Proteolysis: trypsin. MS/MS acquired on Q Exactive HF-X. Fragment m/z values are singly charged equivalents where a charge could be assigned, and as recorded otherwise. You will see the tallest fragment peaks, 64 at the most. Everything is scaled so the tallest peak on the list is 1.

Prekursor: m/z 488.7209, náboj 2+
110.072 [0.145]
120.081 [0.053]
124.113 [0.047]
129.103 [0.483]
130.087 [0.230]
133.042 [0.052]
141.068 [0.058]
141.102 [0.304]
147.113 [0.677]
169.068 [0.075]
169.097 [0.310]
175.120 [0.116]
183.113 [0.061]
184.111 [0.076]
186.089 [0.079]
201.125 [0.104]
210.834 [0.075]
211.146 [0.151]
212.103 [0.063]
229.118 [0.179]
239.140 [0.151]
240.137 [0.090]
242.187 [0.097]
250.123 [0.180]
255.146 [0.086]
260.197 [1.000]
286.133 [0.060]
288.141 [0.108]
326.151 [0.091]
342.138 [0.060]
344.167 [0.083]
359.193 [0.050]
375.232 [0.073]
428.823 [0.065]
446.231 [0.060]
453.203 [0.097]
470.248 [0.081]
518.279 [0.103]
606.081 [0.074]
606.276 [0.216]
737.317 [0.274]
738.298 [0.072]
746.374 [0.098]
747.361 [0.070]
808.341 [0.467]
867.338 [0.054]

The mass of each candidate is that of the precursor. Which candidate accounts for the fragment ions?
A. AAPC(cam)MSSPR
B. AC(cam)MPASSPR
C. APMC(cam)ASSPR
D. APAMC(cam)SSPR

Option D, APAMC(cam)SSPR. The b and y ions that match come to 5 for A, 3 for B, 5 for C and 8 for D.

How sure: 99%
Peak labels:
175.120 → y1
446.231 → y4
606.276 → y5
737.317 → y6
808.341 → y7
453.203 → y8++
169.097 → b2
240.137 → b3
255.146 → y2-NH3
141.102 → a2
133.042 → imm(C(cam))